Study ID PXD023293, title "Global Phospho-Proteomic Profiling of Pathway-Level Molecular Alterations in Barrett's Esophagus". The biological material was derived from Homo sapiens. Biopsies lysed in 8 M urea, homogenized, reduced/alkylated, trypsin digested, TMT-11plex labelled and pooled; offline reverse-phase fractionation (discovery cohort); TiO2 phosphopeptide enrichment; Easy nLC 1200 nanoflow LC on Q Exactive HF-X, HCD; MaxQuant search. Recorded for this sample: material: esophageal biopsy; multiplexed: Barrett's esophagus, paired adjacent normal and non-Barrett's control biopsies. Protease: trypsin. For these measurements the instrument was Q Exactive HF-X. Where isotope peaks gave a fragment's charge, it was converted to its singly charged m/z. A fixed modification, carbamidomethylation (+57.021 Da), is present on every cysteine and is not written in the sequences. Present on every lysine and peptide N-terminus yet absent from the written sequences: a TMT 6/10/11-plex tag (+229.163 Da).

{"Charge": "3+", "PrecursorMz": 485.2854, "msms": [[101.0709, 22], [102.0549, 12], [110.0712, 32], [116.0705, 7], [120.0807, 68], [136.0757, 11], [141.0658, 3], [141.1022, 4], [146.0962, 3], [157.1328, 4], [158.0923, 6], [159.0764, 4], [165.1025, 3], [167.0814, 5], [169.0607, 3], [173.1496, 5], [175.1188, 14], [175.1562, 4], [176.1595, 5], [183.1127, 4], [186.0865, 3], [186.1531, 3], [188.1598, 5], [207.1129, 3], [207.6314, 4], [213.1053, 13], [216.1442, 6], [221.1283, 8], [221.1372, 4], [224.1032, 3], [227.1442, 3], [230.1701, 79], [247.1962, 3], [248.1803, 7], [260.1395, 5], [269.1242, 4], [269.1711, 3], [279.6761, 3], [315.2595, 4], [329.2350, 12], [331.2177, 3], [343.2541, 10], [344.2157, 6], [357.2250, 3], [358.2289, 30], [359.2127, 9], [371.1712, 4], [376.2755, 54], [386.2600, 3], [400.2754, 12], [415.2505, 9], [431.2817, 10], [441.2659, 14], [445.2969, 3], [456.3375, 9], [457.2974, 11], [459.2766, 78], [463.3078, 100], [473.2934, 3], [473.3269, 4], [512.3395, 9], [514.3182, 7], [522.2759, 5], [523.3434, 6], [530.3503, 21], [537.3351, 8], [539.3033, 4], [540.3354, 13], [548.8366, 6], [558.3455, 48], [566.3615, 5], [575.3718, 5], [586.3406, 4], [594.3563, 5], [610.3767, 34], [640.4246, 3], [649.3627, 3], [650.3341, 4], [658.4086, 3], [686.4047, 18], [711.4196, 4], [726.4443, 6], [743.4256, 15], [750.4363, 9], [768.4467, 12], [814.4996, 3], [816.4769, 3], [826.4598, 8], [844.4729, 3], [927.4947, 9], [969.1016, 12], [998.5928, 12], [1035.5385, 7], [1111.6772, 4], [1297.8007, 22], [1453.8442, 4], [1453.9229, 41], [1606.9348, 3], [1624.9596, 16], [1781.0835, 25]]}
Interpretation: QTVQGTFSK
Probability: 99%
Elemental formula: C59[13C]8H110N14[15N]2O19; Calculated monoisotopic mass: 1452.8342 Da; Precursor error: +0.1 ppm; Backbone bonds with an ion: 8 of 8; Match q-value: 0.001; Residues whose order the peaks leave open: none
Annotated peaks: 463.31 y2, 230.17 cleaved tag, 459.28 b2, 120.08 F immonium, 376.28 y1, 558.35 b3, 610.38 y3, 358.23 b1, 101.07 Q immonium, 530.35 a3, 686.40 b4, 743.43 b5, 441.27 b2-H2O, 540.34 b3-H2O, 768.45 y5, 431.28 a2, 750.44 y5-H2O, 826.46 b6-H2O, 158.09 internal-QG-CO, 711.42 y4, 159.08 internal-GT, 1453.84 precursor, 141.07 internal-GT-H2O, 658.41 a4, 844.47 b6, 186.09 internal-QG, 816.48 a6, 445.30 y2-H2O